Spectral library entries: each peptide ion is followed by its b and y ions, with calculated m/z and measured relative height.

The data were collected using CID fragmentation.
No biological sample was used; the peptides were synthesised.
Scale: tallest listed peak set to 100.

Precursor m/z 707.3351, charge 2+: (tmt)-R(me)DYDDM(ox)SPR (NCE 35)
272.172	10	y2
359.204	10	y3
368.650	4	y6++
397.206	15	b4++
400.287	52	b1
450.182	18	y7++
454.719	15	b5++
506.239	81	y4
507.695	22	y8++
515.314	40	b2
528.237	15	b6++
571.753	86	b7++
620.279	34	b8++
621.266	93	y5
678.377	100	b3
736.293	1	y6
793.404	87	b4
899.356	29	y7
908.431	100	b5
1014.383	18	y8
1055.467	6	b6
1142.499	5	b7
1239.551	12	b8

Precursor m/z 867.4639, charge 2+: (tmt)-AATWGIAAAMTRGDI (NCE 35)
301.207	11	b1
372.244	11	b2
460.251	1	y4
473.292	14	b3
561.299	3	y5
631.322	8	y12++
659.371	10	b4
692.340	10	y6
716.393	31	b5
717.364	8	y14++
744.403	10	b13++
763.377	8	y7
801.917	100	b14++
829.477	22	b6
834.414	19	y8
900.514	12	b7
905.451	17	y9
971.551	10	b8
1018.535	4	y10
1042.588	12	b9
1075.556	25	y11
1173.629	6	b10
1261.636	12	y12
1274.677	3	b11
1362.683	10	y13
1433.721	8	y14

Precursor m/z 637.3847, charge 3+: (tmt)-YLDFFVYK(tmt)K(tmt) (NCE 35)
188.642	1	y1++
367.270	5	y2++
376.276	22	y1
393.234	17	b1
448.802	21	y3++
498.336	15	y4++
506.318	13	b2
571.871	15	y5++
621.345	100	b3
645.405	100	y6++
702.918	32	y7++
733.534	11	y2
759.460	49	y8++
767.939	15	b8++
768.413	30	b4
896.597	19	y3
915.481	19	b5
995.665	7	y4
1014.550	11	b6
1142.734	3	y5
1177.613	3	b7
1289.802	1	y6

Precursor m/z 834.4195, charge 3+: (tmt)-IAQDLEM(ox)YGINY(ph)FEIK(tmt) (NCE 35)
343.254	36	b1
376.276	100	y1
414.291	8	b2
489.360	80	y2
504.754	4	y5++
542.350	8	b3
561.775	26	y6++
618.402	58	y3
646.828	18	y8++
657.377	14	b4
728.360	50	y9++
765.471	90	y4
770.461	50	b5
801.877	22	y10++
866.399	6	y11++
899.504	22	b6
922.941	4	y12++
980.454	2	y13++
1008.500	24	y5
1044.484	2	y14++
1046.539	36	b7
1080.002	22	y15++
1122.543	62	y6
1209.602	34	b8
1235.627	6	y7
1266.624	18	b9
1292.649	12	y8
1379.708	24	b10
1455.712	4	y9
1493.751	6	b11

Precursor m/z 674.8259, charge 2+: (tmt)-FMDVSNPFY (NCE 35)
329.150	2	y2
426.202	49	y3
508.279	2	b2
540.245	7	y4
623.306	4	b3
627.277	6	y5
722.374	9	b4
809.406	7	b5
841.373	1	y7
923.449	100	b6
1167.571	3	b8

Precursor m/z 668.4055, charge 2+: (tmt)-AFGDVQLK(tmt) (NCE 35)
301.207	18	b1
376.276	24	y1
448.276	12	b2
489.360	20	y2
505.297	6	b3
617.418	17	y3
620.324	100	b4
716.487	80	y4
719.393	12	b5
831.514	7	y5
847.451	21	b6
888.535	21	y6
960.535	15	b7
1035.604	24	y7

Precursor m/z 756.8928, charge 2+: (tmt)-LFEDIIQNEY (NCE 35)
343.254	3	b1
425.167	3	y3
490.323	2	b2
553.225	12	y4
619.365	2	b3
666.309	100	y5
734.392	12	b4
847.476	12	b5
960.560	25	b6
1023.463	1	y8
1088.619	14	b7
1170.531	2	y9
1202.662	4	b8

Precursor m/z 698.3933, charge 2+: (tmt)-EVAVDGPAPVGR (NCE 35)
331.209	3	y3
359.213	10	b1
384.704	1	y8++
428.262	3	y4
458.281	8	b2
499.299	2	y5
529.318	7	b3
596.352	3	y6
628.387	7	b4
653.373	100	y7
743.414	85	b5
768.400	4	y8
800.435	3	b6
867.468	4	y9
938.505	7	y10
968.525	8	b8
1037.574	9	y11
1164.646	1	b10
1221.668	10	b11

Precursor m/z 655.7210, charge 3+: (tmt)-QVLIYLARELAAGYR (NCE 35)
269.143	4	y5++
325.685	1	y6++
338.182	3	y2
358.229	29	b1
395.204	11	y3
457.297	27	b2
466.241	23	y4
468.257	5	y8++
503.775	10	y9++
537.278	41	y5
560.317	10	y10++
570.381	52	b3
593.879	41	b8++
641.849	27	y11++
658.400	9	b9++
683.465	70	b4
698.391	19	y12++
714.942	27	b10++
750.461	73	b11++
754.933	48	y13++
779.405	52	y7
785.980	37	b12++
804.467	91	y14++
814.490	100	b13++
846.529	52	b5
896.022	89	b14++
935.506	3	y8
959.613	18	b6
1030.650	9	b7
1627.973	1	b13

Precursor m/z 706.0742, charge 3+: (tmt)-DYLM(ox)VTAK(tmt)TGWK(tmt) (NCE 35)
345.197	50	b1
376.276	71	y1
508.260	43	b2
539.345	29	y5++
562.355	29	y2
574.863	50	y6++
619.377	71	y3
621.345	64	b3
625.387	64	y7++
674.921	100	y8++
698.899	36	b8++
720.424	71	y4
748.439	43	y9++
749.423	71	b9++
768.380	14	b4
777.934	36	b10++
804.981	43	y10++
867.448	21	b5
870.973	36	b11++
886.513	79	y11++
968.496	7	b6
1039.533	7	b7
1077.682	14	y5
1148.719	7	y6
1249.767	7	y7

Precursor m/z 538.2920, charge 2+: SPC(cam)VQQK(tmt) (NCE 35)
185.092	3	b2
345.123	11	b3
366.234	2	y4++
376.276	51	y1
444.191	34	b4
446.250	32	y5++
494.776	23	y6++
504.334	60	y2
572.250	17	b5
632.393	100	y3
700.308	15	b6
731.461	28	y4
891.492	11	y5

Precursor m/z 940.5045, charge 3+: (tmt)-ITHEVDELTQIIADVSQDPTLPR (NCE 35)
272.172	18	y2
385.256	6	y3
583.356	52	y5
698.383	58	y6
710.403	3	b4
811.454	6	b12++
826.442	21	y7
846.972	24	b13++
883.986	3	y16++
904.486	36	b14++
913.474	36	y8
924.499	3	b6
954.020	9	b15++
997.536	15	b16++
1012.542	6	y9
1053.541	33	b7
1119.079	45	b18++
1120.076	82	y20++
1127.569	12	y10
1166.625	3	b8
1167.605	3	b19++
1198.606	12	y11
1274.671	100	b21++
1311.690	6	y12

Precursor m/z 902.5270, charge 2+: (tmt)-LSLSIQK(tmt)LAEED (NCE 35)
343.254	11	b1
430.286	12	b2
543.370	10	b3
614.905	44	b7++
630.402	15	b4
631.346	2	y9++
671.447	50	b8++
706.966	57	b9++
743.486	9	b5
771.487	100	b10++
836.008	95	b11++
871.545	14	b6
933.509	12	y6
1061.568	11	y7
1174.652	9	y8
1228.803	3	b7
1261.684	20	y9
1341.887	1	b8
1374.768	5	y10
1461.800	17	y11